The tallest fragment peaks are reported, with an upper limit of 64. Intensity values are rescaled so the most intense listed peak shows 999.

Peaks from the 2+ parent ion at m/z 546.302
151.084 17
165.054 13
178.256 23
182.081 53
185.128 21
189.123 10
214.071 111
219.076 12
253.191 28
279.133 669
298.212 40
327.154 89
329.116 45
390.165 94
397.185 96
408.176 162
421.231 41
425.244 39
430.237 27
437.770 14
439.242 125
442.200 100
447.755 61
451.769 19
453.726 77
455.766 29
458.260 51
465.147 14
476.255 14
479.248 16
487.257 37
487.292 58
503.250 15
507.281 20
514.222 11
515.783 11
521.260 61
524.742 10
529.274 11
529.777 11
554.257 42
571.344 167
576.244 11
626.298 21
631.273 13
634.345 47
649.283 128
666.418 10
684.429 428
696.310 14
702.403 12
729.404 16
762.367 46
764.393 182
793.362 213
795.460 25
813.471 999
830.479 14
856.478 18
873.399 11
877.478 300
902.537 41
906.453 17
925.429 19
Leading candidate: KTDLLLEPY (99%)
Formula: C51H82N10O16; Protein's organism: Homo sapiens
Matched peaks: 813.471: b_7 | 279.133: y_2 | 684.429: b_6 | 571.344: b_5 | 408.176: y_3 | 390.165: y_3-H2O | 521.260: y_4 | 182.081: y_1 | 458.260: b_4 | 634.345: y_5 | 455.766: b_8++ | 795.460: b_7-H2O | 503.250: y_4-H2O | 666.418: b_6-H2O

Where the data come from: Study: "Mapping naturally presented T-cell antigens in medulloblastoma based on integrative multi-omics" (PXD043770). Source organism: Homo sapiens. The sample: material: brain tumor tissue; clinical group: medulloblastoma; extract: HLA class I immunoprecipitation (W6/32). The experiment did not involve protease digestion of the sample. Fragmentation: CID; instrument: Orbitrap Fusion Lumos.